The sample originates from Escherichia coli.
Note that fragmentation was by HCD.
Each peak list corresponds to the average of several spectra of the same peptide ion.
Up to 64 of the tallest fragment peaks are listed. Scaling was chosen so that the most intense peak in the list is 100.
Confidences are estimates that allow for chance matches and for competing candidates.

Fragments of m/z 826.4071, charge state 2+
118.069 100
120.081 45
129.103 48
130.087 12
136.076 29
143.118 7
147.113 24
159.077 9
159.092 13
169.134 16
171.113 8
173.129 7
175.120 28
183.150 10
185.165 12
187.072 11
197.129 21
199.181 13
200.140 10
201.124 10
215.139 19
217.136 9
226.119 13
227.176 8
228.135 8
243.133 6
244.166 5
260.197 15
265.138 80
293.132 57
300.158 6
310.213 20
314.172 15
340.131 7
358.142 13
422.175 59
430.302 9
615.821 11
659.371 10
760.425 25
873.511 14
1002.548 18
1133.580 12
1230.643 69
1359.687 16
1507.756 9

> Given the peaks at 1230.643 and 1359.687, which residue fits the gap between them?
Spacing 129.044 -> glutamate (E), residue mass 129.043.

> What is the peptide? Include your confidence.
1) [Methyl]-MFEPMELTNDAVIK, probability 0.99

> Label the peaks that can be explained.
118.069 is a1; 120.081 is F immonium; 129.103 is y1-H2O; 130.087 is y1-NH3; 143.118 is int AV-CO; 147.113 is y1; 159.077 is int DA-CO; 171.113 is int AV; 187.072 is int DA; 197.129 is int LT-H2O; 215.139 is int LT; 243.133 is int EL; 260.197 is y2; 265.138 is a2; 293.132 is b2; 340.131 is int EPM-H2O; 358.142 is int EPM; 422.175 is b3; 430.302 is y4; 615.821 is y11(2+); 659.371 is y6; 760.425 is y7; 873.511 is y8; 1002.548 is y9; 1133.580 is y10; 1230.643 is y11; 1359.687 is y12

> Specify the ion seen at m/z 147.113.
The ion at m/z 147.113 is y1, corresponding to the last residue (K), charge 1+.